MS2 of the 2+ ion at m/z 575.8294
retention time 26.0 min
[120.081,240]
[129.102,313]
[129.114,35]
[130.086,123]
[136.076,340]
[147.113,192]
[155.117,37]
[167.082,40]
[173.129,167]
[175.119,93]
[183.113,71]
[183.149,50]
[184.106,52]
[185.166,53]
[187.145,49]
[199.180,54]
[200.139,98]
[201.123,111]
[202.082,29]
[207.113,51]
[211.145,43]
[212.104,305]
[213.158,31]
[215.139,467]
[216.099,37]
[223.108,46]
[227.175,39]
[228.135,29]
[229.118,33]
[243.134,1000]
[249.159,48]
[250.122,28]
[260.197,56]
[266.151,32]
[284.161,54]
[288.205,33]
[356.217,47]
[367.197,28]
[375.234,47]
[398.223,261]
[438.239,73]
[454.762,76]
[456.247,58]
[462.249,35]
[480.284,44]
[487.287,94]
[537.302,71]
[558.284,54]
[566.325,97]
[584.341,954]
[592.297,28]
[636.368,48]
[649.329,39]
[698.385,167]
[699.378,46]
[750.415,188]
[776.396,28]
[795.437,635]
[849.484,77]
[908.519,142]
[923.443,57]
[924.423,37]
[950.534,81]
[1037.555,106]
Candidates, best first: {"IELPNPPTAAK": "confident"}
Modified residues: none | Theoretical neutral mass: 1149.6394 Da | Share of listed intensity explained: 66% | Bonds covered: 7 of 10 | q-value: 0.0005 | Precursor neutral mass: 1149.644 Da
Labelled peaks: [(129.10, "y1-H2O"), (130.09, "y1-NH3"), (147.11, "y1"), (183.15, "LP-CO internal"), (200.14, "y2-H2O"), (201.12, "y2-NH3"), (211.15, "LP internal"), (212.10, "PN internal"), (215.14, "a2"), (243.13, "b2"), (284.16, "y6-NH3++"), (356.22, "b3"), (367.20, "PPTA internal"), (398.22, "y8++"), (454.76, "y9++"), (487.29, "y5"), (566.33, "y6-H2O"), (584.34, "y6"), (698.39, "y7"), (795.44, "y8"), (908.52, "y9"), (1037.56, "y10")]

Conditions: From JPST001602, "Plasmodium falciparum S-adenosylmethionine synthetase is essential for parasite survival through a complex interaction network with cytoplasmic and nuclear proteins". Sample conditions: organism: Plasmodium falciparum; strain: NF54; extract: streptavidin pull-down of biotinylated proteins; method: nanoLC-MS/MS Orbitrap Exploris 480 DDA positive mode. Digestion was done with trypsin. For these spectra the fragmentation method was HCD.